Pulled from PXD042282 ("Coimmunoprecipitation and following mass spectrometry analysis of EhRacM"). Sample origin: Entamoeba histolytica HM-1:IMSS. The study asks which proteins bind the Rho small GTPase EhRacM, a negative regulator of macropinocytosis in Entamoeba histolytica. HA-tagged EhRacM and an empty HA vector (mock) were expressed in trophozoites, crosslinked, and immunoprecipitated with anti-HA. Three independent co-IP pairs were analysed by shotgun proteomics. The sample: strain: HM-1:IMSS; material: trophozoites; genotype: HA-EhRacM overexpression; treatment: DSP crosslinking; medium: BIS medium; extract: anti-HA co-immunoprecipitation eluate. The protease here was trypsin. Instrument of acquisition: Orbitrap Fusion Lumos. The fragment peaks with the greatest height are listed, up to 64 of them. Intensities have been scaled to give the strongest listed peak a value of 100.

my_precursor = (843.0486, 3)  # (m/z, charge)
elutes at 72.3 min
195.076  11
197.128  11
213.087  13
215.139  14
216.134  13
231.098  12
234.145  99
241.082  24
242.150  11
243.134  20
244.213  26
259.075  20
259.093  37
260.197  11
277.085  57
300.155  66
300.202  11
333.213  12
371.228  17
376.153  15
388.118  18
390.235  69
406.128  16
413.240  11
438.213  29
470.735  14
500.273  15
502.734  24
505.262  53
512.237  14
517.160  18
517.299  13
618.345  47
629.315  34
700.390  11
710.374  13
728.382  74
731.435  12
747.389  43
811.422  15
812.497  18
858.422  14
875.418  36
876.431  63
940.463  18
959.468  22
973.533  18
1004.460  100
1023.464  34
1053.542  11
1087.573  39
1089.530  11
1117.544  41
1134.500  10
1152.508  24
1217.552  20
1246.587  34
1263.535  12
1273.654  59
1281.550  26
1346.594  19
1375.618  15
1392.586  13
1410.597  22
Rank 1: KLEEEVM[+15.9949]ELEEEM[+15.9949]EELDGVSK
Match probability: 99%
PTMs: oxidation on M7 and oxidation on M13
Molecular formula: C104H171N23O45S2
Share of listed intensity explained: 78%
Protein match: Cortexillin II, putative (EHI_103430, C4LVI7)
Protein positions: 435-455
Species: Entamoeba histolytica
Precursor neutral mass: 2526.124 Da
Fragment matches:
ion	m/z
int(LE-CO)	215.139
y(2)-H2O	216.134
int(EE-CO)	231.098
y(2)	234.145
int(EE-H2O)	241.082
int(LE)	243.134
int(M[+15.9949]E-H2O)	259.075
int(EE)	259.093
int(M[+15.9949]E)	277.085
y(3)	333.213
b(3)	371.228
int(EVM[+15.9949])	376.153
int(EEM[+15.9949]-H2O)	388.118
y(4)	390.235
int(EEM[+15.9949])	406.128
b(7)++	438.213
b(4)	500.273
b(8)++	502.734
y(5)	505.262
y(9)++	512.237
y(6)	618.345
b(5)	629.315
a(6)	700.390
b(6)-H2O	710.374
b(6)	728.382
y(7)	747.389
b(7)-CH4SO	811.422
y(8)-H2O	858.422
b(7)	875.418
y(8)	876.431
b(8)-CH4SO	940.463
y(9)-CH4SO	959.468
b(8)	1004.460
y(9)	1023.464
b(9)-CH4SO	1053.542
b(9)	1117.544
y(10)-H2O	1134.500
y(10)	1152.508
y(11)-CH4SO	1217.552
b(10)	1246.587
y(11)-H2O	1263.535
y(11)	1281.550
y(12)-CH4SO	1346.594
b(11)	1375.618
y(12)-H2O	1392.586
y(12)	1410.597